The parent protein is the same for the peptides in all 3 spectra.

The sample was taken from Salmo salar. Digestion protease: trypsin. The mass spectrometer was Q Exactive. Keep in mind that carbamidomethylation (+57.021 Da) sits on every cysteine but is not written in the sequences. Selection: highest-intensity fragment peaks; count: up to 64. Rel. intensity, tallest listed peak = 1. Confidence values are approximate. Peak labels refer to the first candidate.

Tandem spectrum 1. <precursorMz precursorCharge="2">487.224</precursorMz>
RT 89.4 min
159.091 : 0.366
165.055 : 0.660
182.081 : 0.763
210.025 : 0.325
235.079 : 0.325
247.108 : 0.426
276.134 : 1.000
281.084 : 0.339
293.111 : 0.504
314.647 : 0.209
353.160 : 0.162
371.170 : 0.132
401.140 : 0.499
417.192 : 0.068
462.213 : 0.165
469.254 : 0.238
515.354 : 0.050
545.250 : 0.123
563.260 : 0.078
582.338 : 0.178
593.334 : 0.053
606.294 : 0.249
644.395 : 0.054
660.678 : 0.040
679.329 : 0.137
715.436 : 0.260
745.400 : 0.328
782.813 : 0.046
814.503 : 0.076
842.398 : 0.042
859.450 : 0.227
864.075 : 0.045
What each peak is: imm. W (159.091), y1 (182.081), b2 (276.134), y2-NH3 (293.111), b3 (462.213), b4-H2O (545.250), b4 (563.260)
Suggested sequence: FQWTTQY, probability 95%

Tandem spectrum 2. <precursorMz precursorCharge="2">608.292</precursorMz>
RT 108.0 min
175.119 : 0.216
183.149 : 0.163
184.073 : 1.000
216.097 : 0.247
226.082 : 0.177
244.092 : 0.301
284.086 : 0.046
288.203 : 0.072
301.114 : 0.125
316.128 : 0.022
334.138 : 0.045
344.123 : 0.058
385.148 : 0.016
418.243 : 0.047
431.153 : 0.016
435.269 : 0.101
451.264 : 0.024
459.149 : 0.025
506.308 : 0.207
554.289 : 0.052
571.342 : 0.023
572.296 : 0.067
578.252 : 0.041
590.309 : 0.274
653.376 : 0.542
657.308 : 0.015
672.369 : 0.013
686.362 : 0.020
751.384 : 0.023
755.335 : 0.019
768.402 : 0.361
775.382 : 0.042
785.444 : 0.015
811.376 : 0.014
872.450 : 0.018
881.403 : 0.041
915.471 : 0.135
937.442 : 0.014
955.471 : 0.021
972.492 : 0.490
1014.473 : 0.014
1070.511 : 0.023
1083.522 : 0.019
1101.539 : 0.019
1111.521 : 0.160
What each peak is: y1 (175.119), a2 (216.097), b2-H2O (226.082), b2 (244.092), b3-NH3 (284.086), y2 (288.203), b3 (301.114), internal EGF-H2O (316.128), internal EGF (334.138), y3-NH3 (418.243), b4-NH3 (431.153), y3 (435.269), y4 (506.308), y5 (653.376), y6 (768.402), y7 (915.471), y8-NH3 (955.471), y8 (972.492), y9-H2O (1083.522), y9 (1101.539)
Suggested sequence: NEGFDFAFLR, probability 99%

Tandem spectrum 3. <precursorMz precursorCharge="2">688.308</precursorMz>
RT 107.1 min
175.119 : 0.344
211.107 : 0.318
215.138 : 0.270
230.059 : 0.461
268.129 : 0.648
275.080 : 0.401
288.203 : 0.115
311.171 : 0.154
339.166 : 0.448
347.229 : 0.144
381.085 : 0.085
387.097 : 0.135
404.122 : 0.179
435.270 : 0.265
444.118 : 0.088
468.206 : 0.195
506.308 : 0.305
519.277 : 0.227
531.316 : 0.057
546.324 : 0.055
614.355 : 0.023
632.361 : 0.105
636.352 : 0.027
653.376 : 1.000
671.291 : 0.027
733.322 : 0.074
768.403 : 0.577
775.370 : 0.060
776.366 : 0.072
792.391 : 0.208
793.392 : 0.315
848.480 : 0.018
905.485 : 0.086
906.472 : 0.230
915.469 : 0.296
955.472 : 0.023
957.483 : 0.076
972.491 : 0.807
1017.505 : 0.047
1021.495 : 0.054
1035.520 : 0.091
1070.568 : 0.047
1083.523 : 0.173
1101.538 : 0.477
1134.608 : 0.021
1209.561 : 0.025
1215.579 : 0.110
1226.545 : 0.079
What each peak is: y1 (175.119), b2 (275.080), y2 (288.203), b3-NH3 (387.097), b3 (404.122), y3 (435.270), b4-NH3 (444.118), y4 (506.308), y5-NH3 (636.352), y5 (653.376), y6 (768.403), y7 (915.469), y8-NH3 (955.472), y8 (972.491), y9-H2O (1083.523), y9 (1101.538), y10 (1215.579)
Suggested sequence: CNEGFDFAFLR, probability 99%

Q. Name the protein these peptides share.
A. Uncharacterized protein si:ch1073-126c3.2 (si:ch1073-126c3.2, A0A1S3SDM0).

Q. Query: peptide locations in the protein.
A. CNEGFDFAFLR (124-134), NEGFDFAFLR (125-134), FQWTTQY (148-154).

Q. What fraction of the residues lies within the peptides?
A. 18 of 220 residues covered (8%).